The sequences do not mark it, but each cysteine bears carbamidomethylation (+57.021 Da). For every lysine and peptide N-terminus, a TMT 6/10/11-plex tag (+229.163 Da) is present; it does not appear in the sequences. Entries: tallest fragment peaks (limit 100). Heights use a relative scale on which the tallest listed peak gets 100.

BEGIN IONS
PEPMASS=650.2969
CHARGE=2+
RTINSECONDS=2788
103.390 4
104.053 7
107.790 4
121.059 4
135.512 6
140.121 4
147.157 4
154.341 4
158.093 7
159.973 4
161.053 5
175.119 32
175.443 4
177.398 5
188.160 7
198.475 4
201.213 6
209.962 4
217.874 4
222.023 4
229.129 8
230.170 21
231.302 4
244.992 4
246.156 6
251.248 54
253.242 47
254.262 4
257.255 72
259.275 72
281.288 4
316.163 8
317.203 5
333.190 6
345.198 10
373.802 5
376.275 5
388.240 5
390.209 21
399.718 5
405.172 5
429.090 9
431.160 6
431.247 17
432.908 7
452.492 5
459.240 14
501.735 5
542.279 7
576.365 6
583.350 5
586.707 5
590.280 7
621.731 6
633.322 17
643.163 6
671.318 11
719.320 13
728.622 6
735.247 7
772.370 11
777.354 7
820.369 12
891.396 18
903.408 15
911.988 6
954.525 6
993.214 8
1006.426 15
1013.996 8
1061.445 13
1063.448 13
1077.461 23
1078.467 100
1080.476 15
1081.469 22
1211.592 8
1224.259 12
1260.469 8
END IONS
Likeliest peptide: DNMETM[Oxidation]SAR, 0.99
Calculated monoisotopic mass: 1298.5798 Da
Mass error: -0.4 ppm
Backbone bonds with an ion: 8 of 8
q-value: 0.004
Source protein: Uncharacterized protein (MGAL_10B077567, A0A8B6HIW0)
Residues: 328-336
Taxon: Mytilus galloprovincialis
Annotation:
y1: 175.119
y2: 246.156
y3: 333.190
b1: 345.198
b2: 459.240
b3: 590.280
b4: 719.320
b5: 820.369
y1-NH3: 158.093
y2-NH3: 229.129
y3-NH3: 316.163
y7-CH4SO: 777.354
y8-CH4SO: 891.396
b6-CH4SO: 903.408
a1: 317.203
a2: 431.247
imm. M: 104.053
tag ion: 230.170

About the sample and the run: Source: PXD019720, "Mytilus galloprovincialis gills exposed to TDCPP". Sample origin: Mytilus galloprovincialis. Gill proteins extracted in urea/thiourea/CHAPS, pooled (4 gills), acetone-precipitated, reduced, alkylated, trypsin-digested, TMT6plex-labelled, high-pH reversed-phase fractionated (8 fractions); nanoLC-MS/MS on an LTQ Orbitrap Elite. Sample conditions: run type: fraction series; material: gills; mixed conditions: control, solvent control (acetone) and TDCPP 10 µg/L at 7 and 28 days; extract: high pH reversed-phase peptide fraction; fraction: fraction 1. Digestion was done with trypsin. Acquisition instrument: LTQ Orbitrap Elite.